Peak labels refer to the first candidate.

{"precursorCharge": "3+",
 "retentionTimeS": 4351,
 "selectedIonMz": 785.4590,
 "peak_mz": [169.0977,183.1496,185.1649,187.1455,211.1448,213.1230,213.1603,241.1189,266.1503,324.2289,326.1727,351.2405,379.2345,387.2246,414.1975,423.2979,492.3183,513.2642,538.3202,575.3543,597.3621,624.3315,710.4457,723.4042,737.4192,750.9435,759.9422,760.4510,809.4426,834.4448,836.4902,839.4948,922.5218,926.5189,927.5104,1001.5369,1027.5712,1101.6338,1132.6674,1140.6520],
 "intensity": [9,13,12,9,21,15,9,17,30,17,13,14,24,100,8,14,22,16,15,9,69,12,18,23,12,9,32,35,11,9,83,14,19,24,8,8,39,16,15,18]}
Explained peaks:
387.2246	y3
836.4902	b8
597.3621	y5
1027.5712	y9
759.9422	y14^2
266.1503	internal PPA
379.2345	internal IPPA
926.5189	y8
723.4042	b7
492.3183	internal PPALL
211.1448	internal PL
710.4457	y6
1140.6520	y10
241.1189	internal PE[+14.0157]
324.2289	internal PLI
513.2642	b5
1101.6338	b11
213.1230	internal PE[+14.0157]-CO
839.4948	y7
183.1496	internal PL-CO
326.1727	internal DPL
185.1649	a2
750.9435	y14-H2O^2
169.0977	internal PA
213.1603	b2
414.1975	internal LGQD
Interpretation: VLGQDPLIPPALLTSEIPLPE[+14.0157]K (prob. 85%)
Modifications: methylation on E21
Elemental formula: C110H184N24O32
Share of listed intensity explained: 78%
Bond coverage: 12 of 21
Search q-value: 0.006

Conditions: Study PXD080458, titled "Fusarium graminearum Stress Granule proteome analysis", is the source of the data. Source organism: Fusarium graminearum. Sample conditions: extract: stress granule-enriched fraction. Peptides were produced with trypsin as the protease. What were the spectra measured on? Q Exactive.